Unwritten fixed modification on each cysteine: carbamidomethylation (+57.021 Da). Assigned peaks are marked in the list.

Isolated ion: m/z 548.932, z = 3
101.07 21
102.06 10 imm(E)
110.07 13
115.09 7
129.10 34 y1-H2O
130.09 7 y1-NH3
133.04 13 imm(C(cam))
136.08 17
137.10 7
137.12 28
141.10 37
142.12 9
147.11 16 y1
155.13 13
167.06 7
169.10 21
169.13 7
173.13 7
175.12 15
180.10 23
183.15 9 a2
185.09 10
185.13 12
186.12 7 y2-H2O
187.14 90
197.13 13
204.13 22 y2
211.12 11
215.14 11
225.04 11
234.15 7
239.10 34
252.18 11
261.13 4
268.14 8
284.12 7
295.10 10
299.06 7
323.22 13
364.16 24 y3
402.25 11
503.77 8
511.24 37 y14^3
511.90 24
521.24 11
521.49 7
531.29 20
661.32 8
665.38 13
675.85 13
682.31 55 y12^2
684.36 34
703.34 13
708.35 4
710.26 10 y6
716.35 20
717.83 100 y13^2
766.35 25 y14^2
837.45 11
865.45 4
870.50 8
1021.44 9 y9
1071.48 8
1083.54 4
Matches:
#1 IPAGERPTICGECGK, probability 99%
Modified residues: only the fixed ones
Elemental formula: C67H113N21O23S2
Calculated mass: 1643.7760 Da
Share of listed intensity explained: 35%
Bonds covered: 8 of 14
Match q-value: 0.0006
Precursor neutral mass: 1643.774 Da

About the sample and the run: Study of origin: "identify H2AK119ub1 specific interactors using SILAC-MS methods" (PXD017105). The sample was taken from Homo sapiens. SILAC-labelled 293T nuclear extract; pull-down with biotinylated H2A or H2AK119ub1 mononucleosomes on streptavidin beads; light and heavy eluates combined, in-gel digested; nano-LC-MS/MS on Easy nLC 1000 with Q Exactive. Conditions of this sample: strain: HEK293T; material: nuclear extract pull-down; extract: mononucleosome pull-down, in-gel digest; bait: H2AK119ub1 mononucleosome and unmodified H2A mononucleosome mixed. Digestion enzyme: trypsin. Recorded with HCD fragmentation (instrument: Q Exactive).